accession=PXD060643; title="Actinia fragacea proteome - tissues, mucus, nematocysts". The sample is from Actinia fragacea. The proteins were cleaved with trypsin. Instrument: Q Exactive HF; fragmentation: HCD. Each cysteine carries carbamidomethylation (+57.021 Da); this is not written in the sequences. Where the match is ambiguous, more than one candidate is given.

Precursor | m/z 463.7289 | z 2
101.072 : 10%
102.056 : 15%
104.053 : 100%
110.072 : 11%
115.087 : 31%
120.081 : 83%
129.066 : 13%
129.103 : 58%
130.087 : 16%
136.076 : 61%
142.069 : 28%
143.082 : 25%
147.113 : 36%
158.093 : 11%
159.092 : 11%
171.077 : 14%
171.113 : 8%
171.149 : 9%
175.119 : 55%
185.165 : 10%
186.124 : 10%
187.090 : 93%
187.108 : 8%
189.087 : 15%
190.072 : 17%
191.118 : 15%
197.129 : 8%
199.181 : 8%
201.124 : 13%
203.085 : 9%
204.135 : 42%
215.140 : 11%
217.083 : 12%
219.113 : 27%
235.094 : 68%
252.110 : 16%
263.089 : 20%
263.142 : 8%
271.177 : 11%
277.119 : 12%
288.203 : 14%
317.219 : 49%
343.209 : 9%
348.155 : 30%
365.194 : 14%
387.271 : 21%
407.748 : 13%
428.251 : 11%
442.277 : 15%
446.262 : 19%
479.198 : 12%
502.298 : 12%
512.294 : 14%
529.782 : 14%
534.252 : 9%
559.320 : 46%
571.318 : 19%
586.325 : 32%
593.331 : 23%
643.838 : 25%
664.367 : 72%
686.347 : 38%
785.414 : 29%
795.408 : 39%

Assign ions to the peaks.
147.113 (y1 +K) | 204.135 (y2 +G) | 317.219 (y3 +L) | 446.262 (y4 +E) | 593.331 (y5 +F) | 664.367 (y6 +A) | 795.408 (y7 +M) | 263.089 (b2 +MM) | 129.103 (y1-H2O) | 130.087 (y1-NH3) | 186.124 (y2-H2O) | 187.108 (y2-NH3) | 428.251 (y4-H2O) | 235.094 (a2) | 348.155 (internal AFE) | 479.198 (internal MAFE) | 102.056 (imm. E) | 104.053 (imm. M) | 120.081 (imm. F)

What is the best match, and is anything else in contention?
MMAFELGK
Match probability: 99%
Also possible: none

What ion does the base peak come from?
The m/z 104.053 peak is imm. M, meaning the immonium ion of methionine.

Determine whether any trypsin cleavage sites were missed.
Zero.